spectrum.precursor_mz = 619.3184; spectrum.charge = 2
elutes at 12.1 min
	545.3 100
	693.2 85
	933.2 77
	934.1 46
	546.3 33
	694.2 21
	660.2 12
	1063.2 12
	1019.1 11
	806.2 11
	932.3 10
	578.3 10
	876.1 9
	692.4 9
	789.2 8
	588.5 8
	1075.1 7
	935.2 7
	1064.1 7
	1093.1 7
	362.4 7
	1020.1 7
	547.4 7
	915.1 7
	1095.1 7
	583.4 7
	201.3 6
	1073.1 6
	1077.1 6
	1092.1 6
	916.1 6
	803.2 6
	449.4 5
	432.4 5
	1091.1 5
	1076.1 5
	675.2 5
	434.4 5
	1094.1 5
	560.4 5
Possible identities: {"[iTRAQ8plex]-GSEDIQER": "99%"}
Molecular formula: C43[13C]7H84N15[15N]O20
Calculated mass: 1236.6253 Da
Precursor error: -2.5 ppm
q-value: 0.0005
Protein match: TBC1 domain family member 9B (Tbc1d9b, F1LRL4)
Precursor neutral mass: 1236.622 Da
Fragment ions:
| m/z | ion |
|---|---|
| 545.3 | y4 |
| 660.2 | y5 |
| 789.2 | y6 |
| 876.1 | y7 |
| 578.3 | b3 |
| 693.2 | b4 |
| 806.2 | b5 |
| 1063.2 | b7 |
| 560.4 | b3-H2O |
| 675.2 | b4-H2O |
| 546.3 | y4 13C |
| 694.2 | b4 13C |
| 1064.1 | b7 13C |

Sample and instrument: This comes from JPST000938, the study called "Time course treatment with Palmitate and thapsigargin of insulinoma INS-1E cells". Sample origin: Rattus rattus. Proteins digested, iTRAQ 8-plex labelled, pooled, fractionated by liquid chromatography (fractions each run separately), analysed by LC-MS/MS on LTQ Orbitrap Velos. Experimental condition: material: INS-1E insulinoma cells; strain: INS-1E. Proteins were proteolysed with trypsin. Instrument = LTQ Orbitrap Velos; fragmentation = CID. Fragment m/z values are accurate only to about 0.5.